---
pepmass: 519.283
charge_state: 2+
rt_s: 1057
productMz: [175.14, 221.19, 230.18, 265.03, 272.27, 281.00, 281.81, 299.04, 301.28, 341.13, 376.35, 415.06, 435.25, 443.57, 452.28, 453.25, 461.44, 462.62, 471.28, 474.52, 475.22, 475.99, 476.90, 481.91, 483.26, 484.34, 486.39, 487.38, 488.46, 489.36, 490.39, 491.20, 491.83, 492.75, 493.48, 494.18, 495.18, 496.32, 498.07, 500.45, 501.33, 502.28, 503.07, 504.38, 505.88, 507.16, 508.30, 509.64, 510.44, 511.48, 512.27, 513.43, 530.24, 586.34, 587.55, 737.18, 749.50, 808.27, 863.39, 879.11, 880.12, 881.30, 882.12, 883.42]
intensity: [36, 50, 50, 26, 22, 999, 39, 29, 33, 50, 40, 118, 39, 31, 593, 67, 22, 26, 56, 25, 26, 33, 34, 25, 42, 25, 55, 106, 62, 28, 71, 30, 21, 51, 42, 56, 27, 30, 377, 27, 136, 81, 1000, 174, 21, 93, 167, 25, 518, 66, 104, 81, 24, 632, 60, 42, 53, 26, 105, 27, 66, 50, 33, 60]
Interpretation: (+229.16)-AGLDYNR (high, 98%)
PTMs: a TMT 6/10/11-plex tag on the N-terminus
Theoretical neutral mass: 1036.5504 Da
Explained intensity: 29%
Bonds covered: 5 of 6
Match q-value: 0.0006
Precursor neutral mass: 1036.551 Da
Residues the ladder does not order: G2-L3
Peak assignments: 586.34 b(4)+ | 452.28 y(3)+ | 510.44 p-H2O++ | 863.39 b(6)+ | 471.28 b(3)+ | 749.50 b(5)+ | 435.25 y(3)-NH3+ | 175.14 y(1)+ | 301.28 b(1)+

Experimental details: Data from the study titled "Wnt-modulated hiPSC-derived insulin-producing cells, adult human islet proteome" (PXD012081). Species of origin: Homo sapiens. Sample details: run type: fraction series; material: hiPSC-derived pancreatic endocrine cells and adult pancreatic islets (mixed in TMT pool); extract: basic pH reversed-phase peptide fraction. For digestion, trypsin was used. Fragment spectra were generated by CID and measured on Orbitrap Fusion. Fragment tolerance: 0.5 m/z.